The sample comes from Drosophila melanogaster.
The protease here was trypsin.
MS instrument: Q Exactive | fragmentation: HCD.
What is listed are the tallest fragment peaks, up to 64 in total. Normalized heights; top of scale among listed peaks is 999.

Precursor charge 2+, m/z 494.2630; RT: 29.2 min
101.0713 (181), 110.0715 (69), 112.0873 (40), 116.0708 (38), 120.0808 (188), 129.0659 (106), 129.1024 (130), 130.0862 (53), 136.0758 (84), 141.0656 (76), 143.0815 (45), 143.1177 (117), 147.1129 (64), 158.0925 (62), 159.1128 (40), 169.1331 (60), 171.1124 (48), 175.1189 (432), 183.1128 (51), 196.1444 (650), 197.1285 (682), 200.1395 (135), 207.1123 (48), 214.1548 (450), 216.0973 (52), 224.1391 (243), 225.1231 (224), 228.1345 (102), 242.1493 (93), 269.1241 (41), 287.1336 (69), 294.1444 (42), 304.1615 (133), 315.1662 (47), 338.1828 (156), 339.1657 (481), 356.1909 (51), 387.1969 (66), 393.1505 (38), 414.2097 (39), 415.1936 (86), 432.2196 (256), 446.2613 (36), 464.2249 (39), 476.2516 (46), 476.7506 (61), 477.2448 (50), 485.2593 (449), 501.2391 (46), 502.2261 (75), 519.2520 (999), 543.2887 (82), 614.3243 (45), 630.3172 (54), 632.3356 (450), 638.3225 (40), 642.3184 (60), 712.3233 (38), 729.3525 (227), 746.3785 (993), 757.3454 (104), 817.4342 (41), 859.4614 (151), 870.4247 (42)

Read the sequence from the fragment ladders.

In neutral form, the 2+ precursor at m/z 494.2630 has a mass of 986.511 Da.

y series, C-terminal residue first, counted from water plus a proton (19.018):
y1 175.1189: +156.1011 = R
y2 304.1615: +129.0426 = E
y3 432.2196: +128.0581 = Q
y4 519.2520: +87.0324 = S
y5 632.3356: +113.0836 = L/I
y6 746.3785: +114.0429 = N
y7 859.4614: +113.0829 = L/I
Spacing between the final y ion and MH+: 128.06 = Q

b series, N-terminal end first, starting from the mass of a proton (1.007):
b2 242.1493: +241.1420 = maybe L/I + Q; order not shown
b3 356.1909: +114.0416 = N

The matched peptide reads QLNLSQER and has a calculated mass of 986.515 Da. Caveat: nothing in these steps tells L from I.

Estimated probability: 0.99
Explained peaks: 519.2520: y(4)+, 746.3785: y(6)+, 339.1657: b(3)-NH3+, 632.3356: y(5)+, 214.1548: a(2)+, 485.2593: precursor-H2O++, 175.1189: y(1)+, 432.2196: y(3)+, 224.1391: b(2)-H2O+, 729.3525: y(6)-NH3+, 225.1231: b(2)-NH3+, 101.0713: a(1)+, 338.1828: b(3)-H2O+, 859.4614: y(7)+, 200.1395: int. LN-CO, 304.1615: y(2)+, 228.1345: int. LN, 242.1493: b(2)+, 415.1936: y(3)-NH3+, 502.2261: y(4)-NH3+, 287.1336: y(2)-NH3+, 158.0925: y(1)-NH3+, 216.0973: int. SQ, 356.1909: b(3)+, 315.1662: int. NLS, 501.2391: y(4)-H2O+, 614.3243: y(5)-H2O+, 112.0873: imm R-NH3, 414.2097: y(3)-H2O+